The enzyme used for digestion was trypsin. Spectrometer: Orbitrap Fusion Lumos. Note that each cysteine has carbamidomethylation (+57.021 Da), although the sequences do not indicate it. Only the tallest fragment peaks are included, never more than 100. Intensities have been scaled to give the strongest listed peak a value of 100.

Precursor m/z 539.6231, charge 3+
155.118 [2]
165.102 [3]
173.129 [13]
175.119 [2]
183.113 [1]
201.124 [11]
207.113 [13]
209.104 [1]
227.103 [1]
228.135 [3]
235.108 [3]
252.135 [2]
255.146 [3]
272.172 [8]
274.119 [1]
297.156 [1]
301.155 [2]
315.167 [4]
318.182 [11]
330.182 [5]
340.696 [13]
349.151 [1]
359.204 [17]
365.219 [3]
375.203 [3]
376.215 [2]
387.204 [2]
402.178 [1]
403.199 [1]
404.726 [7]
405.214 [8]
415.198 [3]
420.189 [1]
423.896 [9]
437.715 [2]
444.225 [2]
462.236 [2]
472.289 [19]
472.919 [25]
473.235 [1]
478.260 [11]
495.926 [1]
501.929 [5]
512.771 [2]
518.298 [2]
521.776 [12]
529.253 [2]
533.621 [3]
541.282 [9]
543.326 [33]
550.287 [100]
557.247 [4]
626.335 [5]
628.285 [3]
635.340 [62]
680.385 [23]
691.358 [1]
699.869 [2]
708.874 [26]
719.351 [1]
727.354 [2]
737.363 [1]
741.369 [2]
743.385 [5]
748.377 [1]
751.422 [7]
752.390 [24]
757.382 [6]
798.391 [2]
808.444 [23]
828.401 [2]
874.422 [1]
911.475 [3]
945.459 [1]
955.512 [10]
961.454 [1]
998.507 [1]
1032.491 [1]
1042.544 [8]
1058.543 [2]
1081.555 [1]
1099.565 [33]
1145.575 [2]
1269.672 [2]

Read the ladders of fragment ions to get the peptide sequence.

Precursor at m/z 539.6231 and 3+, hence neutral mass 1615.847 Da.

Reading from the C-terminal end, the y series starts at water plus a proton (19.018):
y1 175.119: +156.101 = R
y2 272.172: +97.053 = P
y3 359.204: +87.032 = S
y4 472.289: +113.085 = L/I
y5 543.326: +71.037 = A
y6 680.385: +137.059 = H
y7 751.422: +71.037 = A
y8 808.444: +57.022 = G
y9 955.512: +147.068 = F
y10 1042.544: +87.032 = S
y11 1099.565: +57.021 = G
y ion 1269.672: +170.107 = a gap that fits A + V, or G + L/I (order open)
What is left from the last y ion to MH+: 347.18 = an unread stretch

b series, read from the N-terminus, starting from a proton (1.007):
b2 201.124: +200.117 = a gap that fits L/I + S, or T + V (order open)
b ion 518.298: +317.174 = an unread stretch
b ion 1145.575: +627.277 = an unread stretch

Joining the ladders at b 201.124 and y 1269.672: 147.07 = F

Reading, N- to C-terminus: <gap 200.117>F<gap 170.107>GSFGAHALSPR (unresolved stretches are given as masses). Mass does not tell L from I, so L stands for either.

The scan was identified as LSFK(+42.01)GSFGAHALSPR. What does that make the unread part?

200.117 = LS (calculated 200.116)
170.107 = K(+42.01) (calculated 170.106)
Its calculated mass is 1615.847 Da, and the precursor gives 1615.847.

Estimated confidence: highly likely
Peak annotations: 175.119 = y1, 272.172 = y2, 359.204 = y3, 472.289 = y4, 543.326 = y5, 680.385 = y6, 340.696 = y6++, 751.422 = y7, 376.215 = y7++, 808.444 = y8, 404.726 = y8++, 955.512 = y9, 478.260 = y9++, 1042.544 = y10, 521.776 = y10++, 1099.565 = y11, 550.287 = y11++, 1269.672 = y12, 635.340 = y12++, 423.896 = y12+++, 708.874 = y13++, 472.919 = y13+++, 752.390 = y14++, 501.929 = y14+++, 201.124 = b2, 518.298 = b4, 405.214 = b7++, 1145.575 = b11, 255.146 = y2-NH3, 228.135 = y4-NH3++, 512.771 = y10-H2O++, 1081.555 = y11-H2O, 541.282 = y11-H2O++, 626.335 = y12-H2O++, 699.869 = y13-H2O++, 743.385 = y14-H2O++, 183.113 = b2-H2O, 330.182 = b3-H2O, 173.129 = a2, 533.621 = parent-H2O+++, 207.113 = internal SF-CO, 209.104 = internal AH, 235.108 = internal SF, 297.156 = internal K(+42.01)GS-H2O, 315.167 = internal K(+42.01)GS, 318.182 = internal FK(+42.01), 349.151 = internal GSFG, 375.203 = internal FK(+42.01)G, 462.236 = internal SFK(+42.01)G